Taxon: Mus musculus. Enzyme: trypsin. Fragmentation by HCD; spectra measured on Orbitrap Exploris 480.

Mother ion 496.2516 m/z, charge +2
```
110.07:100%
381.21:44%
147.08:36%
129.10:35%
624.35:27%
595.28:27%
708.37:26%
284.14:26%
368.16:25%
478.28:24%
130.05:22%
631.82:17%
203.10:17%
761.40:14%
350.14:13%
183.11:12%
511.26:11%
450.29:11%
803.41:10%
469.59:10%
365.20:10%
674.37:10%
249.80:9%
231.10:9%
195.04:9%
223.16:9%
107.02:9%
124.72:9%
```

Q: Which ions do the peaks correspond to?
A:
* 147.08 = y1
* 284.14 = y2
* 511.26 = y4
* 624.35 = y5
* 761.40 = y6
* 381.21 = y6++
* 231.10 = b2
* 368.16 = b3
* 595.28 = b5
* 708.37 = b6
* 130.05 = y1-NH3
* 350.14 = b3-H2O
* 203.10 = a2
* 365.20 = int. HIN
* 478.28 = int. HINI
* 110.07 = imm(H)

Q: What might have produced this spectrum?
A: TEHINIHQ [99%]